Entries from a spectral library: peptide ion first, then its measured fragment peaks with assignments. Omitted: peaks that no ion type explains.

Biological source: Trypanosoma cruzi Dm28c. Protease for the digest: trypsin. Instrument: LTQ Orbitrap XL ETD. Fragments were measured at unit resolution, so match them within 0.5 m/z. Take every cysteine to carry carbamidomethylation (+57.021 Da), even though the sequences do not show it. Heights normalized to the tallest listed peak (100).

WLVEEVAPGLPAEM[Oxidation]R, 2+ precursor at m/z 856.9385
399.30   3 b3;
528.36   5 b4;
619.35   29 y5;
620.39   9 y5 isotope;
714.46   4 y6-H2O;
728.44   12 a6;
732.38   3 y6;
738.49   3 b6-H2O;
756.41   12 b6;
757.34   5 b6 isotope;
789.41   3 y7;
799.44   8 a7;
809.48   7 b7-H2O;
827.38   42 b7;
828.43   14 b7 isotope;
886.46   100 y8;
887.47   50 y8 isotope;
957.48   32 y9;
958.49   22 y9 isotope;
1056.60   5 y10;
1094.61   21 b10;
1095.65   10 b10 isotope;
1173.64   3 b11-H2O;
1185.74   5 y11
Reliability: 98%